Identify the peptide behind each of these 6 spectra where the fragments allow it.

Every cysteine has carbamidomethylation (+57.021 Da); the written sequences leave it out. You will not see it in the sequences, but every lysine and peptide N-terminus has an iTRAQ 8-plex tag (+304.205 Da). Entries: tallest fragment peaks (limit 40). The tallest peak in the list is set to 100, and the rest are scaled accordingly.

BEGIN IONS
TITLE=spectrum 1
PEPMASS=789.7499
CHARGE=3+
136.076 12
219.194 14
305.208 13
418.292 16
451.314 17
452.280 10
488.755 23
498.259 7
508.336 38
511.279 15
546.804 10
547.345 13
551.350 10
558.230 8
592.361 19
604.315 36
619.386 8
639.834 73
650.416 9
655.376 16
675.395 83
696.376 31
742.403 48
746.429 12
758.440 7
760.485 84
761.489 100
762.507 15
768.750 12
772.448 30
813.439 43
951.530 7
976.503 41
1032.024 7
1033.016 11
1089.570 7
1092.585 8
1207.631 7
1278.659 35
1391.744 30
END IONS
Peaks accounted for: y(1) at 451.314, y(2) at 508.336, y(3) at 655.376, y(4) at 742.403, y(5) at 813.439, y(6) at 976.503, y(6)(2+) at 488.755, y(7) at 1089.570, b(1) at 452.280, b(2) at 551.350, b(3) at 650.416, b(8) at 1092.585, b(9) at 1207.631, b(10) at 1278.659, b(11) at 1391.744, imm Y at 136.076
Putative IDs:
- FVVQ[Deamidated]GNAADAIYASM[Oxidation]GK [possible]
- FVVQGN[Deamidated]AADAIYASM[Oxidation]GK [possible]
The doubt is over which residue is modified.

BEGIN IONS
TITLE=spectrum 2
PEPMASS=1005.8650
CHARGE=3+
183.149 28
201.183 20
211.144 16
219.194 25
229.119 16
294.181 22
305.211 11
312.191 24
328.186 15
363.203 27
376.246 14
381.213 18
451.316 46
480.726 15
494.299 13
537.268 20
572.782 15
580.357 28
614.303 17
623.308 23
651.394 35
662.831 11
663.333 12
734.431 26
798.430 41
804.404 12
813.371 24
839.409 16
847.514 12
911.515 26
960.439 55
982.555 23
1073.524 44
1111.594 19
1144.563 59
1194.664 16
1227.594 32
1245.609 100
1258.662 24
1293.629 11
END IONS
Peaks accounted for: y(1) at 451.316, y(2) at 580.357, y(3) at 651.394, y(4) at 798.430, y(5) at 911.515, y(6) at 982.555, y(7) at 1111.594, y(8) at 1258.662, b(1) at 376.246, y(4)-64 at 734.431, y(5)-64 at 847.514, y(8)-64 at 1194.664, b(8)-17 at 1227.594, int TPI-18 at 294.181, int TPI at 312.191, whole tag at 305.211
Putative IDs:
- AFCQ[Deamidated]FIATPITSLFEAIM[Oxidation]AEK via the M+2 peak [possible]
- AFCQFIATPITSLFEAIM[Oxidation]AEK via the M+3 peak [possible]
Either deamidation, or the instrument picked a heavier isotope.

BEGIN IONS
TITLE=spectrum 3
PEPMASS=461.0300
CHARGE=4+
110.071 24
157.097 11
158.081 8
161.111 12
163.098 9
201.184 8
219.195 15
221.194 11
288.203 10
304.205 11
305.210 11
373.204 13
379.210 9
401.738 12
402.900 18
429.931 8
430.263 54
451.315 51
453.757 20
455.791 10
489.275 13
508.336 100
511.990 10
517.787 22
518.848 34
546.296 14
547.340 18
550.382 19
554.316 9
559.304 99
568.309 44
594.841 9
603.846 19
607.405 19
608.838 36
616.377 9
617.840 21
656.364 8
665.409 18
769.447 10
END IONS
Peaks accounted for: y(1) at 451.315, y(2) at 508.336, y(3) at 607.405, y(3)(2+) at 304.205, b(3) at 656.364, b(4) at 769.447, b(5)(2+) at 453.757, b(6)(2+) at 489.275, b(7)(2+) at 517.787, b(8)(2+) at 568.309, b(8)(3+) at 379.210, b(9)(2+) at 617.840, b(8)-18(2+) at 559.304, b(9)-18(2+) at 608.838, int VG at 157.097, imm H at 110.071, whole tag at 305.210
Putative IDs:
- VDHIHAGTVVGK [confident]

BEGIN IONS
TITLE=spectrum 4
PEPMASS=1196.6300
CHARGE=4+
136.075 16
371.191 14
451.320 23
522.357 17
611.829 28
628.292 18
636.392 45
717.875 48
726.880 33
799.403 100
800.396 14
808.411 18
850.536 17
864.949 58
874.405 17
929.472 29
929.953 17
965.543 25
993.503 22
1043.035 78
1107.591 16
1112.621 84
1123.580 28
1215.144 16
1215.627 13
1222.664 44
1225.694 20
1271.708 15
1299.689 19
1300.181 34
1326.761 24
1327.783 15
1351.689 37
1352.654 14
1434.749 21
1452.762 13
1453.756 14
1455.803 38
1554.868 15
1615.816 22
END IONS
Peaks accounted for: y(1) at 451.320, y(2) at 522.357, y(3) at 636.392, y(5) at 850.536, y(6) at 965.543, y(7) at 1112.621, y(8) at 1225.694, y(9) at 1326.761, y(10) at 1455.803, y(11) at 1554.868, y(18)(2+) at 1107.591, y(22)(2+) at 1299.689, b(7) at 1123.580, b(8) at 1222.664, b(9) at 1351.689, b(10) at 1452.762, b(11) at 1615.816, y(25)-18(2+) at 1453.756, b(10)-18 at 1434.749, int LEQ at 371.191, imm Y at 136.075, y(22)(2+)+i at 1300.181
Putative IDs:
- NVTFDELVETYLEQVVGLVDGGADVLM[Oxidation]VETIFDTLNAK via the M+2 peak [probable]

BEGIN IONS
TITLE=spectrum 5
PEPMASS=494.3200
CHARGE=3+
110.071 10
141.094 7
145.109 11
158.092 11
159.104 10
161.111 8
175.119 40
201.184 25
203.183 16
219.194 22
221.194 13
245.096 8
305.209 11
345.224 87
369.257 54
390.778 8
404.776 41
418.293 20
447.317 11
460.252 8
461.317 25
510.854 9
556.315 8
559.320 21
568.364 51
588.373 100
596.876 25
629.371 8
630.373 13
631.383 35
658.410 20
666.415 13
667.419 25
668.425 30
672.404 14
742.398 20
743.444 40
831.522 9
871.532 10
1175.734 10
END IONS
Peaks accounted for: y(1) at 175.119, y(3) at 345.224, y(4) at 460.252, y(5) at 559.320, y(6) at 672.404, y(7) at 743.444, b(1)(2+) at 369.257, b(2)(2+) at 404.776, b(3)(2+) at 461.317, b(4)(2+) at 510.854, b(5)(2+) at 568.364, b(6)(2+) at 596.876, y(1)-17 at 158.092, b(6)-17 at 1175.734, b(6)-17(2+) at 588.373
Putative IDs:
- KAIVDGLR via the M+1 peak [confident]

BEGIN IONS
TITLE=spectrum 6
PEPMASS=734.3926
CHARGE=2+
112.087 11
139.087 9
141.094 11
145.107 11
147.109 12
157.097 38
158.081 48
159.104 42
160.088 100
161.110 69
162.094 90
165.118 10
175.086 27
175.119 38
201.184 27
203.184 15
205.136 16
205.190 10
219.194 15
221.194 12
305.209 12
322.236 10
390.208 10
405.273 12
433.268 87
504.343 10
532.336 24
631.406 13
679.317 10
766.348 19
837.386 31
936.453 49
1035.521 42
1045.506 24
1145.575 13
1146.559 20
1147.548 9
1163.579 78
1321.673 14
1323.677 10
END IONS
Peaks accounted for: y(1) at 175.119, y(4) at 390.208, y(6) at 679.317, y(7) at 766.348, y(8) at 837.386, y(9) at 936.453, y(10) at 1035.521, b(1) at 433.268, b(2) at 532.336, b(3) at 631.406, a(1) at 405.273, a(2) at 504.343, imm R-17 at 112.087
Putative IDs:
- QVVASSW[Oxidation]GTGR [likely]

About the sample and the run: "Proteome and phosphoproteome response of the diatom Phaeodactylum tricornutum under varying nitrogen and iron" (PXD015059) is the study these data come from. The sample analysed here came from Phaeodactylum tricornutum. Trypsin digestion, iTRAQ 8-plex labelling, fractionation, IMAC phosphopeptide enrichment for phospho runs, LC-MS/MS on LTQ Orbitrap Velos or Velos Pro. Enzymatic digestion was performed using trypsin. Instrument for these spectra: LTQ Orbitrap Velos.